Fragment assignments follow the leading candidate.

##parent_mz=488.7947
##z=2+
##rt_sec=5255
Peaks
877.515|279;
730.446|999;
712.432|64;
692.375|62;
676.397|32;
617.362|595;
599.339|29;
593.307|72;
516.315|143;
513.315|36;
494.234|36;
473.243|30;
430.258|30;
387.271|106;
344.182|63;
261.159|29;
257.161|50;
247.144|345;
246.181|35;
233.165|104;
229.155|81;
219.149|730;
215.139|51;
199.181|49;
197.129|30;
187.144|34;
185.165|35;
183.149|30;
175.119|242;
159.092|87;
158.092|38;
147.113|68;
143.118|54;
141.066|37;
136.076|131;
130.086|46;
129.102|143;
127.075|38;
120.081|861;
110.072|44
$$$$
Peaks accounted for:
175.119 y1+ +R
387.271 y3+ +LV
516.315 y4+ +E
617.362 y5+ +T
730.446 y6+ +L
877.515 y7+ +F
247.144 b2+ +VF
158.092 y1-NH3+
257.161 y2-NH3+
712.432 y6-H2O+
430.258 y7-H2O++
219.149 a2+
187.144 internal LT-CO
197.129 internal LT-H2O
215.139 internal LT
233.165 internal FL-CO
261.159 internal FL
344.182 internal LTE
120.081 immonium F
Top hit: VFLTELVR [99%]
Modified residues: none | Formula: C46H77N11O12 | Monoisotopic mass: 975.5753 Da | Precursor mass error: -0.5 ppm | Matched intensity: 80% | Bond coverage: 6 of 7 | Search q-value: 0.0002 | Observed mass: 975.575 Da | Residues the ladder does not order: L6-V7

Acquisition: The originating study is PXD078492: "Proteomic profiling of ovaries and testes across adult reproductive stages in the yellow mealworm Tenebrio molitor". Sample organism: Tenebrio molitor. Recorded for this sample: material: ovary; time: 1 days post-eclosion. enzyme=trypsin. The mass spectrometer used was Q Exactive HF, with HCD as the fragmentation method.